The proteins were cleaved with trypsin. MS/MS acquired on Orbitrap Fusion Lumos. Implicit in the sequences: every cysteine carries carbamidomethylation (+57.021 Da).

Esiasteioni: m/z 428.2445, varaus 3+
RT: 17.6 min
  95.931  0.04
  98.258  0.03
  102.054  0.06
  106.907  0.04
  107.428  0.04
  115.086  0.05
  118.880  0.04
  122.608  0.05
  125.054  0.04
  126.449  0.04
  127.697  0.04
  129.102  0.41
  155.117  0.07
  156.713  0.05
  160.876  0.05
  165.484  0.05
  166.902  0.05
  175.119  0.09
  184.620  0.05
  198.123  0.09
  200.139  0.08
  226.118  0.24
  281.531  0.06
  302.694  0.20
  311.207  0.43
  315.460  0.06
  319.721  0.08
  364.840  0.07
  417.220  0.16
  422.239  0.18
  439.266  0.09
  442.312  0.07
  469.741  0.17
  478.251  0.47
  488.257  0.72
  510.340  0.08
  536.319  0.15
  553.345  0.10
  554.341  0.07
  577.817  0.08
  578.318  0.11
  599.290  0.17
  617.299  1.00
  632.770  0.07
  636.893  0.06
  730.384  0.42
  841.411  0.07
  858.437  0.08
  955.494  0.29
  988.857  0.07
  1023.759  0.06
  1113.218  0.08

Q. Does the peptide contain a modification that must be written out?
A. No.

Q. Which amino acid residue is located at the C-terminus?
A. Arginine, written R.

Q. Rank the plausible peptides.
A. KAKPQIEANQR
Certainty: 99%

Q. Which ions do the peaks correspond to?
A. 175.119 (y1+ +R), 417.220 (y3+ +NQ), 488.257 (y4+ +A), 617.299 (y5+ +E), 730.384 (y6+ +I), 858.437 (y7+ +Q), 955.494 (y8+ +P), 478.251 (y8++), 577.817 (y10++ +AK), 200.139 (b2+ +KA), 553.345 (b5+ +KPQ), 599.290 (y5-H2O+), 841.411 (y7-NH3+), 469.741 (y8-NH3++), 311.207 (b3-NH3+), 536.319 (b5-NH3+), 422.239 (prec-H2O+++), 198.123 (int PQ-CO), 226.118 (int PQ), 102.054 (imm. E), 578.318 (y10++ iso1)